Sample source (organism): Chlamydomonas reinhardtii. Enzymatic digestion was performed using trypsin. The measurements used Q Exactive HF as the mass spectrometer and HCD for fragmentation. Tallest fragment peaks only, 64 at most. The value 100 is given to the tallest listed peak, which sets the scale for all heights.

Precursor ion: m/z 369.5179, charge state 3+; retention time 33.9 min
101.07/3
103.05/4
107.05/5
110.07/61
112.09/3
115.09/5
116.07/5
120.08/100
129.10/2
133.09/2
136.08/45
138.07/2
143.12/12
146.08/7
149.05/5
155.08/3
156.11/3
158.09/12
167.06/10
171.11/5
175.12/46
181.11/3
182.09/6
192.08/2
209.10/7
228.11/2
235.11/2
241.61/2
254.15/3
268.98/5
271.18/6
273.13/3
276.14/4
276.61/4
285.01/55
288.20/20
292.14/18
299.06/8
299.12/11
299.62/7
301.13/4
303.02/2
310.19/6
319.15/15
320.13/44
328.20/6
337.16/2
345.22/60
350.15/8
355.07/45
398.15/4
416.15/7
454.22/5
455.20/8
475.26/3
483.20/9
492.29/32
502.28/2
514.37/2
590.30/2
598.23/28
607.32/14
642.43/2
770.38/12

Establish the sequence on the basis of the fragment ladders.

The precursor's neutral mass is 1105.532 Da, given m/z 369.5179 and charge 3+.

The y series is read from the C-terminus and starts from water plus a proton (19.018):
y1 175.12: +156.10 = R
y2 288.20: +113.08 = L/I
y3 345.22: +57.02 = G
y4 492.29: +147.07 = F
y5 607.32: +115.03 = D
y6 770.38: +163.06 = Y
End of the y ladder to MH+: 336.16 = residues left unassigned

Combined: [gap 336.16]YDFGLR. These steps give only the mass of each gap. L = Leu or Ile.

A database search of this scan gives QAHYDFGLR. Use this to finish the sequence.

336.16 Da is QAH, whose residues add up to 336.155.
Whole peptide: calculated 1105.530 Da, measured 1105.532.

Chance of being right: 99%
Explained peaks: 120.08 is imm F; 110.07 is imm H; 345.22 is y3; 175.12 is y1; 136.08 is imm Y; 320.13 is b3-NH3; 492.29 is y4; 598.23 is b5-NH3; 288.20 is y2; 319.15 is b3-H2O; 607.32 is y5; 143.12 is int. GL-CO; 158.09 is y1-NH3; 770.38 is y6; 299.12 is b5-H2O²⁺; 483.20 is b4-NH3; 416.15 is int. HYD; 299.62 is b5-NH3²⁺; 209.10 is int. AH; 182.09 is b2-H2O; 328.20 is y3-NH3; 271.18 is y2-NH3; 171.11 is int. GL; 454.22 is y7²⁺; 301.13 is int. HY; 273.13 is int. HY-CO; 112.09 is imm R-NH3; 101.07 is a1; 475.26 is y4-NH3; 181.11 is int. AH-CO; 241.61 is b4-H2O²⁺; 337.16 is b3